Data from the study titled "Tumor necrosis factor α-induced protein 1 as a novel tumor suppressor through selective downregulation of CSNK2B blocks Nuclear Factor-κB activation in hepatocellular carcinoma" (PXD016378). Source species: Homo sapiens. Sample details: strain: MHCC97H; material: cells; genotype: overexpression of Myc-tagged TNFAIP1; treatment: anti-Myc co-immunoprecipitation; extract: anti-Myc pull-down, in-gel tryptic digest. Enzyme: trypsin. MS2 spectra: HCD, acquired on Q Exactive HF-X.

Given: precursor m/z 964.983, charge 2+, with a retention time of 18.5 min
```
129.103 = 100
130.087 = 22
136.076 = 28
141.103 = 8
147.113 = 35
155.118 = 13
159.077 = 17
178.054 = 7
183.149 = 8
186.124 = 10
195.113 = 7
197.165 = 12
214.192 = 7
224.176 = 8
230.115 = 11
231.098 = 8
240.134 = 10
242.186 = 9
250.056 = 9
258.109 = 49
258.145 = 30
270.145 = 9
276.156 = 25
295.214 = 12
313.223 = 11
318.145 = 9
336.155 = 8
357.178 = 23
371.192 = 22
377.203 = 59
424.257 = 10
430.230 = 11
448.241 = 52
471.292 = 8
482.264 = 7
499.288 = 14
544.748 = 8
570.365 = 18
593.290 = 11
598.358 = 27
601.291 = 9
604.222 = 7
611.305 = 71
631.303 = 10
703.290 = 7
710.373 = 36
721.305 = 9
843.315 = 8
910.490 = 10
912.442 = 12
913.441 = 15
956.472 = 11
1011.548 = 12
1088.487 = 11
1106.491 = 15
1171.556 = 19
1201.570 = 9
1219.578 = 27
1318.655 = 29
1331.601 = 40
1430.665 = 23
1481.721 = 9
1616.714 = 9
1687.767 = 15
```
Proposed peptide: KIAE[Carbamidomethyl]VC[Carbamidomethyl]C[Carbamidomethyl]TSIVYATEK
ID confidence: 0.45
Other contenders: KLAE[Carbamidomethyl]VC[Carbamidomethyl]C[Carbamidomethyl]TSIVYATEK - 0.45
Marked peaks (first sequence): 129.103 = y1-18, 130.087 = y1-17, 136.076 = Y immonium, 147.113 = y1, 214.192 = a2, 224.176 = b2-18, 230.115 = AE[Carbamidomethyl]-28 internal, 231.098 = TE internal, 242.186 = b2, 258.109 = AE[Carbamidomethyl] internal, 258.145 = y2-18, 276.156 = y2, 295.214 = b3-18, 313.223 = b3, 318.145 = YAT-18 internal, 336.155 = YAT internal, 357.178 = AE[Carbamidomethyl]V internal, 371.192 = IAE[Carbamidomethyl] internal, 377.203 = y3, 430.230 = y4-18, 448.241 = y4, 471.292 = a4, 482.264 = b4-17, 499.288 = b4, 544.748 = b9-18^2, 570.365 = a5, 593.290 = y5-18, 598.358 = b5, 601.291 = b10-18^2, 611.305 = y5, 710.373 = y6, 910.490 = y8, 956.472 = p-17^2, 1011.548 = y9, 1088.487 = b9-18, 1106.491 = b9, 1171.556 = y10, 1201.570 = b10-18, 1219.578 = b10, 1318.655 = b11, 1331.601 = y11, 1430.665 = y12, 1481.721 = b12, 1616.714 = y13, 1687.767 = y14